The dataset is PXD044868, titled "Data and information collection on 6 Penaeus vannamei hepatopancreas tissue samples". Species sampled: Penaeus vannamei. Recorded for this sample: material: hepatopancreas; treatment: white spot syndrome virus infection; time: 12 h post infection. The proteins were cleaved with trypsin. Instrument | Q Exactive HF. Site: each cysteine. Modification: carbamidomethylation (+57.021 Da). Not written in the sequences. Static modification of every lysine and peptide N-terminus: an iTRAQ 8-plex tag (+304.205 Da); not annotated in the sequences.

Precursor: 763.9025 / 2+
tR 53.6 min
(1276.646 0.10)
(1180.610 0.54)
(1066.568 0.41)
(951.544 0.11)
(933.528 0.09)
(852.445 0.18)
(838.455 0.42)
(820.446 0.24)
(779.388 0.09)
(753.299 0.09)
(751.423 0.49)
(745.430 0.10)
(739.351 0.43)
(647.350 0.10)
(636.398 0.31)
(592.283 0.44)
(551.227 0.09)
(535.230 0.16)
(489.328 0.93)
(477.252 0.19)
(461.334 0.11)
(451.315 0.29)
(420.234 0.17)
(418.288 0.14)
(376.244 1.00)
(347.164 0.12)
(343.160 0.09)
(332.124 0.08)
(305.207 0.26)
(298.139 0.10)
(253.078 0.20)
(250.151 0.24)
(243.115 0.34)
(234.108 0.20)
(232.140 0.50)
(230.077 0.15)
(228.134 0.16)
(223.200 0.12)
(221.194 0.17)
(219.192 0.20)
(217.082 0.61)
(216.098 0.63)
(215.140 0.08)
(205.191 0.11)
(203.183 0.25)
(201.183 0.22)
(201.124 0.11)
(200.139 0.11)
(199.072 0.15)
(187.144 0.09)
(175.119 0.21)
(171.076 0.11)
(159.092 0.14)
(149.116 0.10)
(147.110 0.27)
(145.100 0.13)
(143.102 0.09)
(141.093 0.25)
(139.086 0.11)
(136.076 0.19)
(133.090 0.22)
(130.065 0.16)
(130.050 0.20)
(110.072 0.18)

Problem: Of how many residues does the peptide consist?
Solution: Number of residues: 11.

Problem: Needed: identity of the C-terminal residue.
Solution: T (threonine).

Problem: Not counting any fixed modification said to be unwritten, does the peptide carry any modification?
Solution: No reportable modification.

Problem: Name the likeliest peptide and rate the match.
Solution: AIFDSLDNLNT
P(correct): 0.99
Competing matches: none

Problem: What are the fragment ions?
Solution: [(234.108, "y2+"), (376.244, "b1+"), (489.328, "b2+"), (636.398, "b3+"), (751.423, "b4+"), (838.455, "b5+"), (951.544, "b6+"), (1066.568, "b7+"), (1180.610, "b8+"), (216.098, "y2-H2O+"), (217.082, "y2-NH3+"), (820.446, "b5-H2O+"), (933.528, "b6-H2O+"), (1276.646, "b9-NH3+"), (461.334, "a2+"), (200.139, "int NL-CO"), (201.124, "int SL"), (228.134, "int NL"), (230.077, "int DN"), (343.160, "int LDN")]

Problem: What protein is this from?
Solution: Alpha-amylase (Q26193), residues 226 to 236; it is shared, with other genes numbering 2.